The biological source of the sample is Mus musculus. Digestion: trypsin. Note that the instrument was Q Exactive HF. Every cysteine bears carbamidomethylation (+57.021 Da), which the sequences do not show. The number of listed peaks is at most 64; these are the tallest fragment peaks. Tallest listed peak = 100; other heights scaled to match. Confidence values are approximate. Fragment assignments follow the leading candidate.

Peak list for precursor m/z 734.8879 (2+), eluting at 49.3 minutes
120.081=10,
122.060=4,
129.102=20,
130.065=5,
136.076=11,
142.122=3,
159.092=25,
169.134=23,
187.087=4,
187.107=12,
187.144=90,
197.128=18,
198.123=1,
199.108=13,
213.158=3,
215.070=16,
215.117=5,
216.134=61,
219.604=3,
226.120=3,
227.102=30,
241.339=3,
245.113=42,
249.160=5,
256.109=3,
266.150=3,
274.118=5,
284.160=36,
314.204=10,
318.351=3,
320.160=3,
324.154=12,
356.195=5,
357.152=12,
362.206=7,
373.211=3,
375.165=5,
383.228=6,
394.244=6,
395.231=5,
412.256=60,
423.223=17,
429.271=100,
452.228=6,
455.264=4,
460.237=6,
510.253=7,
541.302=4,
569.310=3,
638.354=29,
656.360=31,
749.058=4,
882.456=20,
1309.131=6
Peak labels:
245.113	y2 +PE
373.211	y3 +K
460.237	y4 +S
656.360	y6 +PV
882.456	y8 +PE
314.204	b3 +TLV
227.102	y2-H2O
541.302	y5-H2O
638.354	y6-H2O
197.128	b2-H2O
383.228	b4-H2O
569.310	b5-H2O
187.144	a2
266.150	int. PVS-H2O
284.160	int. PVS
324.154	int. PEP
412.256	int. PVSK
423.223	int. PEPV
510.253	int. PEPVS
159.092	immonium W
Peptide call: TLVSWPEPVSKPE
Estimated confidence: 0.99
Chemical formula: C68H105N15O21; Calculated monoisotopic mass: 1467.7609 Da; Error: +0.2 ppm; Intensity explained: 55%; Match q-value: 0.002; Measured neutral mass: 1467.761 Da